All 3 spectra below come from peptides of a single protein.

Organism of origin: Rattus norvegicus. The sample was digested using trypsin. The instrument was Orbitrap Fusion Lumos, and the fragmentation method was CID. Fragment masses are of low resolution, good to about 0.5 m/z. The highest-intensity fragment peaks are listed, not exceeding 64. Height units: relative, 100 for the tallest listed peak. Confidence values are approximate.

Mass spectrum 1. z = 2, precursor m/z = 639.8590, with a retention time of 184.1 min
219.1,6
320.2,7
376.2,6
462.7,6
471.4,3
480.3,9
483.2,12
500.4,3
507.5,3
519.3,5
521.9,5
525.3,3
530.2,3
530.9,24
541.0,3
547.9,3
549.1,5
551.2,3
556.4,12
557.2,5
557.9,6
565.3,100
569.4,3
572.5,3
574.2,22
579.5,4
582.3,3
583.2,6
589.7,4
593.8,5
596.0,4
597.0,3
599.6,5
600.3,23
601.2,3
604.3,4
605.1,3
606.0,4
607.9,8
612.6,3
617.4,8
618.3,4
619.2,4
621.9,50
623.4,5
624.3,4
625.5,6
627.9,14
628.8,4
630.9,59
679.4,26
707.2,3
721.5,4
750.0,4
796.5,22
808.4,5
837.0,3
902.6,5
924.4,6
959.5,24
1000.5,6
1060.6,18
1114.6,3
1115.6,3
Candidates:
* (tmt)-QLEPVYTSL, probability 99%
Interpreted peaks:
219.1,6 <y2>
320.2,7 <y3>
376.2,6 <n/a>
462.7,6 <n/a>
471.4,3 <b2>
480.3,9 <n/a>
483.2,12 <y4>
500.4,3 <n/a>
507.5,3 <n/a>
519.3,5 <n/a>
521.9,5 <n/a>
525.3,3 <n/a>
530.2,3 <n/a>
530.9,24 <n/a>
541.0,3 <n/a>
547.9,3 <n/a>
549.1,5 <n/a>
551.2,3 <n/a>
556.4,12 <n/a>
557.2,5 <n/a>
557.9,6 <n/a>
565.3,100 <n/a>
569.4,3 <n/a>
572.5,3 <n/a>
574.2,22 <n/a>
579.5,4 <n/a>
582.3,3 <n/a>
583.2,6 <b3-NH3>
589.7,4 <n/a>
593.8,5 <n/a>
596.0,4 <n/a>
597.0,3 <n/a>
599.6,5 <n/a>
600.3,23 <b3>
601.2,3 <b3 M+1>
604.3,4 <n/a>
605.1,3 <n/a>
606.0,4 <n/a>
607.9,8 <n/a>
612.6,3 <n/a>
617.4,8 <n/a>
618.3,4 <n/a>
619.2,4 <n/a>
621.9,50 <n/a>
623.4,5 <n/a>
624.3,4 <n/a>
625.5,6 <n/a>
627.9,14 <n/a>
628.8,4 <n/a>
630.9,59 <precursor-H2O²⁺>
679.4,26 <y6>
707.2,3 <n/a>
721.5,4 <n/a>
750.0,4 <n/a>
796.5,22 <b5>
808.4,5 <y7>
837.0,3 <n/a>
902.6,5 <n/a>
924.4,6 <n/a>
959.5,24 <b6>
1000.5,6 <n/a>
1060.6,18 <b7>
1114.6,3 <n/a>
1115.6,3 <n/a>

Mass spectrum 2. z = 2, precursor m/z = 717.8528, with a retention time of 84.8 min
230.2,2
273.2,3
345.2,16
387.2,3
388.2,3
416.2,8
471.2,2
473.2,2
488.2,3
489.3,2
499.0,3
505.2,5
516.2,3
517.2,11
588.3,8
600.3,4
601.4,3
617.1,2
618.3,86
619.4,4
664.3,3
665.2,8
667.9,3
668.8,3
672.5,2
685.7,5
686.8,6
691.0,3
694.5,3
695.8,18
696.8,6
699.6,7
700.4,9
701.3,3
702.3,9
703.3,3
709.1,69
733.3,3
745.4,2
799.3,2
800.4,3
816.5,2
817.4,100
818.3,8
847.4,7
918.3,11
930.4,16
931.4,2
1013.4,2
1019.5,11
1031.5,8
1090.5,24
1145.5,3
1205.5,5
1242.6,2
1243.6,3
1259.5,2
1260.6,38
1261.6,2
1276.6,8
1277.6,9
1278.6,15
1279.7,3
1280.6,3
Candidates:
* (tmt)-DATANDITNDR, probability 99%
Interpreted peaks:
230.2,2 <n/a>
273.2,3 <n/a>
345.2,16 <b1>
387.2,3 <y3-NH3>
388.2,3 <n/a>
416.2,8 <b2>
471.2,2 <n/a>
473.2,2 <n/a>
488.2,3 <y4-NH3>
489.3,2 <n/a>
499.0,3 <n/a>
505.2,5 <y4>
516.2,3 <n/a>
517.2,11 <b3>
588.3,8 <b4>
600.3,4 <y5-H2O>
601.4,3 <n/a>
617.1,2 <n/a>
618.3,86 <y5>
619.4,4 <y5 M+1>
664.3,3 <n/a>
665.2,8 <n/a>
667.9,3 <n/a>
668.8,3 <n/a>
672.5,2 <n/a>
685.7,5 <n/a>
686.8,6 <n/a>
691.0,3 <n/a>
694.5,3 <n/a>
695.8,18 <n/a>
696.8,6 <n/a>
699.6,7 <n/a>
700.4,9 <n/a>
701.3,3 <n/a>
702.3,9 <b5>
703.3,3 <b5 M+1>
709.1,69 <precursor-H2O²⁺>
733.3,3 <y6>
745.4,2 <n/a>
799.3,2 <b6-H2O>
800.4,3 <b6-NH3>
816.5,2 <n/a>
817.4,100 <b6>
818.3,8 <b6 M+1>
847.4,7 <y7>
918.3,11 <y8>
930.4,16 <b7>
931.4,2 <b7 M+1>
1013.4,2 <b8-H2O>
1019.5,11 <y9>
1031.5,8 <b8>
1090.5,24 <y10>
1145.5,3 <b9>
1205.5,5 <n/a>
1242.6,2 <b10-H2O>
1243.6,3 <b10-NH3>
1259.5,2 <n/a>
1260.6,38 <b10>
1261.6,2 <b10 M+1>
1276.6,8 <n/a>
1277.6,9 <n/a>
1278.6,15 <n/a>
1279.7,3 <n/a>
1280.6,3 <n/a>

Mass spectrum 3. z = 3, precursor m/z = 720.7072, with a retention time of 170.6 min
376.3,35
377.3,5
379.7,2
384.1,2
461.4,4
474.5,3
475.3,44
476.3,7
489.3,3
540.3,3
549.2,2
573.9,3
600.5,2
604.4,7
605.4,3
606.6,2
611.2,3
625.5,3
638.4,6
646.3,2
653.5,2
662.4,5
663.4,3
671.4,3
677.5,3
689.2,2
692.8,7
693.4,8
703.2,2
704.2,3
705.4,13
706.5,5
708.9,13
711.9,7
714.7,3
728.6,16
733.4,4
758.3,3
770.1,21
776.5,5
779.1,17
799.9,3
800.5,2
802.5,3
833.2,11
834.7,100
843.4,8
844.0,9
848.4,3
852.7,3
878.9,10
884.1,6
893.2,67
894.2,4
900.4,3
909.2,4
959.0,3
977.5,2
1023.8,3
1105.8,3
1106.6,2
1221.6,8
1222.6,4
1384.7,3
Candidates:
* (tmt)-TFAIADEEDYATEVK(tmt), probability 99%
Interpreted peaks:
376.3,35 <y1>
377.3,5 <y1 M+1>
379.7,2 <n/a>
384.1,2 <n/a>
461.4,4 <n/a>
474.5,3 <n/a>
475.3,44 <y2>
476.3,7 <y2 M+1>
489.3,3 <b7²⁺>
540.3,3 <n/a>
549.2,2 <b3>
573.9,3 <n/a>
600.5,2 <n/a>
604.4,7 <y3>
605.4,3 <y3 M+1>
606.6,2 <n/a>
611.2,3 <n/a>
625.5,3 <n/a>
638.4,6 <n/a>
646.3,2 <n/a>
653.5,2 <n/a>
662.4,5 <b4>
663.4,3 <b4 M+1>
671.4,3 <n/a>
677.5,3 <n/a>
689.2,2 <n/a>
692.8,7 <b10²⁺>
693.4,8 <n/a>
703.2,2 <n/a>
704.2,3 <n/a>
705.4,13 <y4>
706.5,5 <y4 M+1>
708.9,13 <n/a>
711.9,7 <n/a>
714.7,3 <n/a>
728.6,16 <b11²⁺>
733.4,4 <b5>
758.3,3 <n/a>
770.1,21 <b12-H2O²⁺>
776.5,5 <y5>
779.1,17 <b12²⁺>
799.9,3 <n/a>
800.5,2 <n/a>
802.5,3 <n/a>
833.2,11 <y13-H2O²⁺ or y13-NH3²⁺>
834.7,100 <b13-H2O²⁺>
843.4,8 <b13²⁺>
844.0,9 <n/a>
848.4,3 <b6>
852.7,3 <n/a>
878.9,10 <n/a>
884.1,6 <n/a>
893.2,67 <b14²⁺>
894.2,4 <n/a>
900.4,3 <n/a>
909.2,4 <n/a>
959.0,3 <n/a>
977.5,2 <b7>
1023.8,3 <n/a>
1105.8,3 <n/a>
1106.6,2 <b8>
1221.6,8 <b9>
1222.6,4 <b9 M+1>
1384.7,3 <b10>

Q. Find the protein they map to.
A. Protein disulfide-isomerase A4 (Pdia4, P38659).

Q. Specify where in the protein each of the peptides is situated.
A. TFAIADEEDYATEVK (447-461), QLEPVYTSL (558-566), DATANDITNDR (582-592).

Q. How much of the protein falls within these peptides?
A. Sequence coverage is 5% (35 of 643 residues).